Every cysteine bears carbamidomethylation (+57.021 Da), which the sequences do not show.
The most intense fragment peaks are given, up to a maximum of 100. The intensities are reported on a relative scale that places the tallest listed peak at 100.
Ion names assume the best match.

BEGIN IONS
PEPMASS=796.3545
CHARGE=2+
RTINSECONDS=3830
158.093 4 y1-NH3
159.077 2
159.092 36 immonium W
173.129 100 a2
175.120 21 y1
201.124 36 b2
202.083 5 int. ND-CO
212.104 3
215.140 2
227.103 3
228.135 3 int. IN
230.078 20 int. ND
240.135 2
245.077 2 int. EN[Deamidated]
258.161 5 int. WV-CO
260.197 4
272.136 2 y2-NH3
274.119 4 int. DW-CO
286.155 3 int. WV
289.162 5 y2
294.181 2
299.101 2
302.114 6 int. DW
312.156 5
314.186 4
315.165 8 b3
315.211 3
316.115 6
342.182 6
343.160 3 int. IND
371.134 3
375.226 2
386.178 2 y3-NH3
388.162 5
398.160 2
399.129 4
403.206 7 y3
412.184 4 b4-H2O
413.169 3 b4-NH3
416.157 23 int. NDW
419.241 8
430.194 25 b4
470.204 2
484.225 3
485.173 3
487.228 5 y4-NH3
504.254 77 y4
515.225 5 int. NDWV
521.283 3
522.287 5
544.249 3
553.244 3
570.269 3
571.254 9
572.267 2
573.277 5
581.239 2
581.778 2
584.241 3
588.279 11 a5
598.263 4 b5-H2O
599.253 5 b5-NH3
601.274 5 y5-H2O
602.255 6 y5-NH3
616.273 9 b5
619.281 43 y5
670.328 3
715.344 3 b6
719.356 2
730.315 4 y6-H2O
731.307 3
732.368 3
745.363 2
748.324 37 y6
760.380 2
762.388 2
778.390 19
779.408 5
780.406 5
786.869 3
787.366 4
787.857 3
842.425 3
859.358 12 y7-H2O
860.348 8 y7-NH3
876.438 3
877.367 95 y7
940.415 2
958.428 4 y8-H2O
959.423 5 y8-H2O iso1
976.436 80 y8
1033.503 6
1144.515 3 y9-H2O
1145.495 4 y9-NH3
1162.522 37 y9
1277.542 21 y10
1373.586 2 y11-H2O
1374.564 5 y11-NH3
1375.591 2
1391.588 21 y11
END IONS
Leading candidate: SINDWVEEN[Deamidated]TNNR
ID confidence: confident, 99%
Monoisotopic mass: 1590.6910 Da
Precursor mass error: +2.1 ppm
Share of listed intensity explained: 81%
Neutral mass: 1590.694 Da

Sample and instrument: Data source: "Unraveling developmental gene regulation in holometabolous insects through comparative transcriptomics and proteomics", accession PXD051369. The origin of the sample is Bombyx mori. Sample conditions: material: whole animal; time: pupa, day 3 post-pupation; stage: pupa. Proteolysis: trypsin. Run on Orbitrap Exploris 480, fragmented with HCD.